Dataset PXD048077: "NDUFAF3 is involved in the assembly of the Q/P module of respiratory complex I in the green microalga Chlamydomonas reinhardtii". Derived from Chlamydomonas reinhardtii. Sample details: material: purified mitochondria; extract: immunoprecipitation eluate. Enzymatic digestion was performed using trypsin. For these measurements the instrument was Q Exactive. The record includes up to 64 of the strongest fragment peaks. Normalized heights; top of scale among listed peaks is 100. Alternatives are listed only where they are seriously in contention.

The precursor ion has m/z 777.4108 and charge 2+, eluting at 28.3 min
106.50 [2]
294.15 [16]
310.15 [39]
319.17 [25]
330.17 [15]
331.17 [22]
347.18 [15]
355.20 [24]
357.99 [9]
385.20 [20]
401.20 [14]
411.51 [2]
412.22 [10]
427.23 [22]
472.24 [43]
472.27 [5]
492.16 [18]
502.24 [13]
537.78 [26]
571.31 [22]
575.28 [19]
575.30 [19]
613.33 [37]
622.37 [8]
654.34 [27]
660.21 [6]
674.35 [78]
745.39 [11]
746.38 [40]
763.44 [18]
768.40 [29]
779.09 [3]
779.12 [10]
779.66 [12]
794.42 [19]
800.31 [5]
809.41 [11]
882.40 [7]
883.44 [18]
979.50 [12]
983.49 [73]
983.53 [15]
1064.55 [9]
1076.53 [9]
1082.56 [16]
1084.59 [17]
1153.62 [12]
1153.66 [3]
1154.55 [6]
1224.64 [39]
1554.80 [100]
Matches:
* SELAAVTHAVQQGSR | 0.99
Calculated monoisotopic mass: 1552.7958 Da
Precursor error: +7.3 ppm
Matched intensity: 44%
Source protein: TIR domain-containing protein (CHLRE_06g278186v5, A0A2K3DP27)
Position in protein: 809-823
Precursor neutral mass: 1552.807 Da
Stretches of unproven order: S1-L3, T7-H8, G13-R15
Matched peaks: 674.35 [y6+], 983.49 [y9+], 472.24 [b5+], 1224.64 [y12+], 768.40 [prec-H2O++], 654.34 [b7-H2O+], 319.17 [y3+], 427.23 [internal-AVQQ], 571.31 [b6+], 575.30 [y5+], 1082.56 [y10+], 330.17 [b3+], 401.20 [b4+], 1153.62 [y11+], 745.39 [y7+], 809.41 [b8+], 1064.55 [y10-H2O+]